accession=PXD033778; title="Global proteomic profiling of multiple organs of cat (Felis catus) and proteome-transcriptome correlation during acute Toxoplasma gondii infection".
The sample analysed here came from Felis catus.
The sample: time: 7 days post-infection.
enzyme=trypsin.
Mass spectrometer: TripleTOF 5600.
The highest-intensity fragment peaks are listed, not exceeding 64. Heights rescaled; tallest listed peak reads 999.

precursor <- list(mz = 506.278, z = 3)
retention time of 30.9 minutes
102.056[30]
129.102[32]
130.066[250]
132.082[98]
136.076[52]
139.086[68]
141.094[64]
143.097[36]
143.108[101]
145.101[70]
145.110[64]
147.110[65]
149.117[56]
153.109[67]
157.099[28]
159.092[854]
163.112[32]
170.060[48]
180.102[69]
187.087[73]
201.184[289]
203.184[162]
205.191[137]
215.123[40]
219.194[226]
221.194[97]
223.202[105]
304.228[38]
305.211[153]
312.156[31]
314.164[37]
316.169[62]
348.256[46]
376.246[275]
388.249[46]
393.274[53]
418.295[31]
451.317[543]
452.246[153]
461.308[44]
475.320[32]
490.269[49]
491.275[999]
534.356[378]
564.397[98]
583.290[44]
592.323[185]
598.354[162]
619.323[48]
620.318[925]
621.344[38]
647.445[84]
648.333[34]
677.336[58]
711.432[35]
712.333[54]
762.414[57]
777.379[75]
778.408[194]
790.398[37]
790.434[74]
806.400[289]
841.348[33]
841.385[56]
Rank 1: [+304.2054]-ADEWLM[+15.9949]K[+304.2054]
Probability: 99%
Not ruled out: none close
Chemical formula: C54[13C]14H109N15[15N]2O19S | Monoisotopic mass: 1515.8217 Da | Explained intensity: 56% | Bonds covered: 6 of 6 | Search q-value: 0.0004 | Residues whose order the peaks leave open: none
Marked peaks:
491.275: b(2)+
620.318: b(3)+
159.092: imm(W)
451.317: y(1)+
534.356: y(2)-CH4SO+
806.400: b(4)+
376.246: b(1)+
592.323: a(3)+
598.354: y(2)+
305.211: cleaved tag
348.256: a(1)+
711.432: y(3)+
102.056: imm(E)